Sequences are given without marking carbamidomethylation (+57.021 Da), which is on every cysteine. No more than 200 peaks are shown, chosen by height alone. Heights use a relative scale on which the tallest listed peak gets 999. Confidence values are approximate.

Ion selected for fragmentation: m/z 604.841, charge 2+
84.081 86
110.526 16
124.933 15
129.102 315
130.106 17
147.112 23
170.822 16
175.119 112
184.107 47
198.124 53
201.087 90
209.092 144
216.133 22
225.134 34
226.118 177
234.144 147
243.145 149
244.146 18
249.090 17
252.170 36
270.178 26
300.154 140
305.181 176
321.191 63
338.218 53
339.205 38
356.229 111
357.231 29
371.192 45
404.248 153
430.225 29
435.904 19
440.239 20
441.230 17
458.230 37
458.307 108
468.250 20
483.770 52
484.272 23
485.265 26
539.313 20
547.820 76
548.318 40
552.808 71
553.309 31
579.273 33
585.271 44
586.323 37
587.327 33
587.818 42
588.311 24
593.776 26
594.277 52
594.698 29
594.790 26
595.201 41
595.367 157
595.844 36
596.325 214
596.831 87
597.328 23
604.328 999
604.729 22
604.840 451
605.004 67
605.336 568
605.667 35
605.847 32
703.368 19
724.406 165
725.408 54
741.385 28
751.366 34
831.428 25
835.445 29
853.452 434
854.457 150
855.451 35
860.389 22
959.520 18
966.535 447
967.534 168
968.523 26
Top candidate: NKLEEHGLLR, probability 99%
Modified residues: none; Formula: C52H89N17O16; Calculated monoisotopic mass: 1207.6673 Da; Share of listed intensity explained: 53%; Backbone bonds with an ion: 7 of 9; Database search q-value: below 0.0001; From protein: Ribonuclease J (rnj, A0ABM5LVU7); Position in protein: 106-115; Observed mass: 1207.667 Da; Order not shown by the fragments: G7-L9
Peaks accounted for: immonium K-NH3 = 84.081, y1 = 175.119, b2-H2O = 225.134, b2-NH3 = 226.118, b2 = 243.145, b2 13C = 244.146, b3-H2O = 338.218, b3-NH3 = 339.205, b3 = 356.229, b3 13C = 357.231, y4 = 458.307, y8++ = 483.770, y8++ 13C = 484.272, y9++ = 547.820, y9++ 13C = 548.318, y5 = 595.367, precursor-NH3++ = 596.325, precursor-NH3++ 13C = 596.831, precursor-NH3++ 13C2 = 597.328, precursor++ = 604.840, precursor++ 13C = 605.336, y6 = 724.406, y6 13C = 725.408, b6 = 751.366, y7-H2O = 835.445, y7 = 853.452, y7 13C = 854.457, y8 = 966.535, y8 13C = 967.534

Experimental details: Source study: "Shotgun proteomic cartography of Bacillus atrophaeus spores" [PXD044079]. The sample was prepared from Bacillus atrophaeus ATCC 9372. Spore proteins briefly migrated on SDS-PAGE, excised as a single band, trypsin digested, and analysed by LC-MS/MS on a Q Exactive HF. Sample details: strain: ATCC 9372; material: spores; extract: SDS-PAGE single band, trypsin digest. Digestion enzyme: trypsin. The mass spectrometer used for acquisition was Q Exactive HF.